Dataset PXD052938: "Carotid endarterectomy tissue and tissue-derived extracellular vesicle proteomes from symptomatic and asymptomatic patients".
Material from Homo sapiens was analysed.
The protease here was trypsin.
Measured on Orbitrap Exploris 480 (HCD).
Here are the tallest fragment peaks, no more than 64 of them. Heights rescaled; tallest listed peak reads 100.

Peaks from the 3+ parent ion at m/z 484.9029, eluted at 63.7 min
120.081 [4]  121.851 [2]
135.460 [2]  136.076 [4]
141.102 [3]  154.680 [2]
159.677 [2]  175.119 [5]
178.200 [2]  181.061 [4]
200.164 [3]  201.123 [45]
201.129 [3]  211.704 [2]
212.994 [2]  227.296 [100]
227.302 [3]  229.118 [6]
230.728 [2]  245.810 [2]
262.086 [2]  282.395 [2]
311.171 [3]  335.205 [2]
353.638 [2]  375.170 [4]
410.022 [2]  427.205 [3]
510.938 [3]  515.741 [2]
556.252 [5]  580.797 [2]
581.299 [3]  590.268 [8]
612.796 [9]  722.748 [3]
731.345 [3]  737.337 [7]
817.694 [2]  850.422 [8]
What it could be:
1) DIINM(+15.99)LFYHDR: secure, 99%
Modifications: oxidation on M5 | Calculated monoisotopic mass: 1451.6867 Da | Bonds covered: 7 of 10 | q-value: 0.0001 | Source protein: Glycogen phosphorylase, liver form (PYGL, P06737) | Protein's organism: Homo sapiens | Observed mass: 1451.687 Da
Marked peaks: 120.081 is F immonium | 136.076 is Y immonium | 175.119 is y1 | 201.123 is a2 | 229.118 is b2 | 375.170 is int(INM(+15.99)) | 427.205 is y3 | 556.252 is y8^2 | 580.797 is y9-64^2 | 581.299 is y9-64^2 isotope | 590.268 is y4 | 612.796 is y9^2 | 737.337 is y5 | 850.422 is y6